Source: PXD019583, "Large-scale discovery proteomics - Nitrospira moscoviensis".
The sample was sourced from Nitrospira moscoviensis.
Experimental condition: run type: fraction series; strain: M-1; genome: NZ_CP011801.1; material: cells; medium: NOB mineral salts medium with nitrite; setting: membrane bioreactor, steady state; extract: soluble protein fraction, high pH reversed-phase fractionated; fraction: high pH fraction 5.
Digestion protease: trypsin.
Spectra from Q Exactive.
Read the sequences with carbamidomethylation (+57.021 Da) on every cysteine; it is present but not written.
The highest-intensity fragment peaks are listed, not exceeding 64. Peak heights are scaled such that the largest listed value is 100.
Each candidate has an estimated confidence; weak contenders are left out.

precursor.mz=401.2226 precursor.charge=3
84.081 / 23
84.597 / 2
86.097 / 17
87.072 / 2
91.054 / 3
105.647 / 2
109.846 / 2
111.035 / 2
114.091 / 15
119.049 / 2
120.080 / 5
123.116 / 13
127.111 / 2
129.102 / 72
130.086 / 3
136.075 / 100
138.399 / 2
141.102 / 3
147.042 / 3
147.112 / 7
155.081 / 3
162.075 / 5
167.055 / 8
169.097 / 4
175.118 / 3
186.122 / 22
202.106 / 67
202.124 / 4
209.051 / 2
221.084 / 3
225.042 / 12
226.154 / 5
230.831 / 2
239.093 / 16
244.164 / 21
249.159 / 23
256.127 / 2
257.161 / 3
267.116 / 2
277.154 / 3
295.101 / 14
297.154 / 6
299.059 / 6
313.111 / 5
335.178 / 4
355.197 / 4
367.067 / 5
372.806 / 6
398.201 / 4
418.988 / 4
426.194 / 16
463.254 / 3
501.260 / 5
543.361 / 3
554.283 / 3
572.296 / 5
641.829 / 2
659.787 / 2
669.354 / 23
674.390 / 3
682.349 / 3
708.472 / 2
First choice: YLAGKPAGAEPK
Certainty: 0.99
Mods: none
Molecular formula: C55H88N14O16
Protein: Putative Ferredoxin-NADP(+) reductase (NITMOv2_2087, A0A0K2GCC5)
Measured neutral mass: 1200.646 Da
Matched peaks: 136.08 imm. Y | 129.10 y1-18 | 669.35 y7 | 84.08 imm. K-17 | 249.16 a2 | 244.16 y2 | 86.10 imm. L/I | 426.19 int. PAGAE | 147.11 y1 | 297.15 int. PAGA | 572.30 y6 | 501.26 y5 | 226.15 y2-18 | 335.18 y7(2+) | 355.20 y3-18 | 257.16 int. AGK | 277.15 b2 | 463.25 y10(2+) | 130.09 y1-17 | 554.28 y6-18